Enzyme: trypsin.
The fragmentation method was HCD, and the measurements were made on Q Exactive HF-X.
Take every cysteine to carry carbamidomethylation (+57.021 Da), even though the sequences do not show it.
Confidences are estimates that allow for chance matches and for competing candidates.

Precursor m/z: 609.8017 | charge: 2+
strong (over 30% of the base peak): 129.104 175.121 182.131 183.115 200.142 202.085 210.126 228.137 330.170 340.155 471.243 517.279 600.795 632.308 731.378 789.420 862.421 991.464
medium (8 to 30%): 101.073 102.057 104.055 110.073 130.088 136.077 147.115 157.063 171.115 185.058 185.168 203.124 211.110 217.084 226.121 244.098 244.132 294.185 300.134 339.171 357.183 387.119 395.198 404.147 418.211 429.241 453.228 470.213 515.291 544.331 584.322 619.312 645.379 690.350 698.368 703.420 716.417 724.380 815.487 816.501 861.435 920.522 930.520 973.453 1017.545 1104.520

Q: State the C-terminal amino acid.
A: R, that is, arginine.

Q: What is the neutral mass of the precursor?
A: 1217.589 Da. Working: subtract the proton mass 1.00728 from the m/z, then multiply by 2.

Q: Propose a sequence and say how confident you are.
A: {"QVEMVDVNER": "firm"}

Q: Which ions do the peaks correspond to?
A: [(175.121, "y(1)"), (418.211, "y(3)"), (517.279, "y(4)"), (632.308, "y(5)"), (731.378, "y(6)"), (862.421, "y(7)"), (991.464, "y(8)"), (228.137, "b(2)"), (357.183, "b(3)"), (973.453, "y(8)-H2O"), (210.126, "b(2)-H2O"), (211.110, "b(2)-NH3"), (339.171, "b(3)-H2O"), (340.155, "b(3)-NH3"), (470.213, "b(4)-H2O"), (101.073, "a(1)"), (200.142, "a(2)"), (600.795, "precursor-H2O²⁺"), (244.098, "internal-NE"), (102.057, "imm. E"), (104.055, "imm. M")]

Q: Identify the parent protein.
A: Class I SAM-dependent methyltransferase (MX635_08670, A0AAW8R9X6, Carnobacterium divergens), residues 85 to 94; number of other genes with the same peptide: 1.

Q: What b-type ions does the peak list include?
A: b2 and b3.

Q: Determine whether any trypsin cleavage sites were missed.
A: None present.